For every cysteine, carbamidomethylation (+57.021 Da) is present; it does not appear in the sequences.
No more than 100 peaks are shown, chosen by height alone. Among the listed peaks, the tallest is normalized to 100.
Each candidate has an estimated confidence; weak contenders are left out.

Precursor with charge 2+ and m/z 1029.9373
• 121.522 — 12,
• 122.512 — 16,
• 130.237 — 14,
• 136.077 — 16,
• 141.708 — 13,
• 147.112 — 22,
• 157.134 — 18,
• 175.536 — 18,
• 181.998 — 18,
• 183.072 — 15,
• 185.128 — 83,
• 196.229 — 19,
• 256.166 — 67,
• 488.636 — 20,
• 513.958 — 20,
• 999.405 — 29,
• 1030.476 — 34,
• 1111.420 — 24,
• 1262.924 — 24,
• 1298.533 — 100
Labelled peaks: 147.112 [y1 +K] | 999.405 [y8] | 1298.533 [y11 +GNQ] | 185.128 [b2 +LA] | 256.166 [b3 +A] | 157.134 [a2] | 136.077 [immonium Y]
Interpretation: LAAAGDDFGNQDSDWDAYK (prob. 90%)
PTMs: none; Molecular formula: C89H123N23O34; Share of listed intensity explained: 58%; Observed mass: 2057.860 Da; Order taken from the database: L1-A2, A4-F8, G9-Q11, D12-Y18

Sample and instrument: Species in the dataset: Spodoptera frugiperda and Trichoplusia ni. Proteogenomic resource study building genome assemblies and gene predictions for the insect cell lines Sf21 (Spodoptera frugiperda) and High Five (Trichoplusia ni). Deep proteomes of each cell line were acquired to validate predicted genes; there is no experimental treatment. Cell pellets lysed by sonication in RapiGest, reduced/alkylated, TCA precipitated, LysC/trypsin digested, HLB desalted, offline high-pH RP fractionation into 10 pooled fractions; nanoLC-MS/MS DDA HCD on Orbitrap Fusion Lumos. Conditions of this sample: strain: High Five; material: cells; extract: tryptic peptides, high pH reversed-phase prefractionated; method: MaxQuant Andromeda peak list, HCD FTMS. Enzymatic digestion was performed using trypsin. Charge deconvolution was applied to those fragments whose charge was readable.